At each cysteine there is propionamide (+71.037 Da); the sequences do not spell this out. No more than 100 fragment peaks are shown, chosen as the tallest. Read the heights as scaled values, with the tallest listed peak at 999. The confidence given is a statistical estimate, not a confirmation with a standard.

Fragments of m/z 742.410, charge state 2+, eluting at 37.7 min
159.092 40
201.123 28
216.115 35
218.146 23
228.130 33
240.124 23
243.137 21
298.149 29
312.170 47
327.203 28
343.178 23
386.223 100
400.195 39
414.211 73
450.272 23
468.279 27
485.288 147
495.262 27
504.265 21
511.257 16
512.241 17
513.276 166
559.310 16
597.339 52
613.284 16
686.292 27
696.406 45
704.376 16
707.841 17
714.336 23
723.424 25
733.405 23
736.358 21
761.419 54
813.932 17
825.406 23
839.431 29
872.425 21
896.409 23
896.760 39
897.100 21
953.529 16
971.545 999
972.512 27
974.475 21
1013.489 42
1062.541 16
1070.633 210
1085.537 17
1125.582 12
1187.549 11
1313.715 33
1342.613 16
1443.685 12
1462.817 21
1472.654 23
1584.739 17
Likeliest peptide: GLGWVPIGSLEVEK (prob. 99%)
Mods: none; Molecular formula: C69H110N16O20; Explained intensity: 59%; Backbone bonds with an ion: 7 of 13; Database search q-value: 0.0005; From protein: Nebulin (NEB, A0A8C4F3W3); Protein positions: 897-910; Order not fixed by the main ion series: G1-L2, P6-I7, S9-L10, E11-K14
Peak labels: y4+ 504.265; y6+ 704.376; y7+ 761.419; y9+ 971.545; y12+ 1313.715; b3+ 228.130; b4+ 414.211; b5+ 513.276; b7+ 723.424; y9-H2O+ 953.529; b5-H2O+ 495.262; a5+ 485.288; prec-H2O++ 733.405; int SL 201.123; int GWV 343.178; int PIGSL 468.279; imm. W 159.092

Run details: The origin of the sample is Dicentrarchus labrax. Sample conditions: run type: pooled QC. Protein digestion was performed with trypsin. Instrument of acquisition: TripleTOF 5600.